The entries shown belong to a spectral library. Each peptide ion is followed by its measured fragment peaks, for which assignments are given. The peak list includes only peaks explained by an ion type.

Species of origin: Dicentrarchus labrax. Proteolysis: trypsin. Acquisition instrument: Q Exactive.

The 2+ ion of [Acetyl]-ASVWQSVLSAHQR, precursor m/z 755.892
110.0716	11	imm. H
159.0915	38	imm. W
175.1188	21	y1
201.0870	23	b2
272.1599	15	a3
282.1445	57	b3-H2O
286.1533	7	y2-NH3
300.1553	75	b3
303.1765	12	y2
315.1445	19	internal WQ
440.2368	15	y3
486.2344	26	b4
511.2716	13	y4
598.3057	44	y5
683.3135	8	b6-H2O
711.3893	64	y6
782.3815	9	b7-H2O
810.4572	33	y7
897.4891	100	y8
1007.5328	9	y9-H2O
1008.5164	12	y9-NH3
1025.5464	49	y9
1211.6273	45	y10
ID confidence: 99%